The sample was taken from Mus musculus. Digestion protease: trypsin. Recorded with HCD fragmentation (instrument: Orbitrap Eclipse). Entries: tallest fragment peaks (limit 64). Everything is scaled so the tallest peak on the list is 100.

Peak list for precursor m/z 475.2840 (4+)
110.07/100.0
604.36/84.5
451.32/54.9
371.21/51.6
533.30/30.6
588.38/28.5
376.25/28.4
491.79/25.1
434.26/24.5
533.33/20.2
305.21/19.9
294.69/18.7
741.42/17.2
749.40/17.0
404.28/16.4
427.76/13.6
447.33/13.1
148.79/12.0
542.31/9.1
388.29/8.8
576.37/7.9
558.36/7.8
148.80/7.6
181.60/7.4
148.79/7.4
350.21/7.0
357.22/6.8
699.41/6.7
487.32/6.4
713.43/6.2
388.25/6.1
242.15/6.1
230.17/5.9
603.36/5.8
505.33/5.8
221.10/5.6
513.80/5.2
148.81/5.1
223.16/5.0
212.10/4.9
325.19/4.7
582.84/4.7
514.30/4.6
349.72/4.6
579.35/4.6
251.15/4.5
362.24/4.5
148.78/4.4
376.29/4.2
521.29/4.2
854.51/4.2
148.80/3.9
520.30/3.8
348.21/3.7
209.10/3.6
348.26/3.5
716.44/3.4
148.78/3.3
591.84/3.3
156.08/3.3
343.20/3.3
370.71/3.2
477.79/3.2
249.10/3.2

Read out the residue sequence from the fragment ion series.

Since the precursor at m/z 475.2840 has charge 4+, its neutral mass is 1897.107 Da.

Series: y; read from: C-terminus; start: water plus a proton (19.018):
y1 451.32: +432.30 = K(+304.21)
y2 588.38: +137.06 = H
y3 716.44: +128.06 = Q
From the last y ion to the intact peptide (MH+): 1181.67 = a stretch that the mass alone does not identify

For the b series, read from the N-terminus and start from a proton (1.007):
b1 434.26: +433.25 = tentatively E, after taking off the terminal +304.21
b2 533.33: +99.07 = V
b3 604.36: +71.03 = A
b4 741.42: +137.06 = H
b5 854.51: +113.09 = L/I

Between the cleavages of b 854.51 and y 716.44, by the precursor mass: 328.17 = a stretch that the mass alone does not identify

From these steps alone: (433.25 Da)VAHL(328.17 Da)QHK[TMTpro]. L stands for leucine or isoleucine, which have the same mass.

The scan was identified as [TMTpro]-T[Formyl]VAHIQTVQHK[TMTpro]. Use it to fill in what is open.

[TMTpro]-T[Formyl] accounts for the 433.25 gap (calc. 433.250).
QTV accounts for the 328.17 gap (calc. 328.175).
Its calculated mass is 1897.103 Da, and the precursor gives 1897.107.

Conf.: fairly high, 90%
What each peak is: 451.32: y1+ | 588.38: y2+ | 294.69: y2++ | 716.44: y3+ | 579.35: y7++ | 434.26: b1+ | 533.33: b2+ | 604.36: b3+ | 741.42: b4+ | 371.21: b4++ | 854.51: b5+ | 427.76: b5++ | 491.79: b6++ | 542.31: b7++ | 591.84: b8++ | 699.41: y3-NH3+ | 350.21: y3-NH3++ | 513.80: y6-H2O++ | 514.30: y6-NH3++ | 533.30: b7-H2O++ | 582.84: b8-H2O++ | 505.33: a2+ | 576.37: a3+ | 713.43: a4+ | 209.10: internal AH | 223.16: internal HI-CO | 242.15: internal IQ | 251.15: internal HI | 325.19: internal IQT-H2O | 343.20: internal IQT | 110.07: imm H | 305.21: intact tag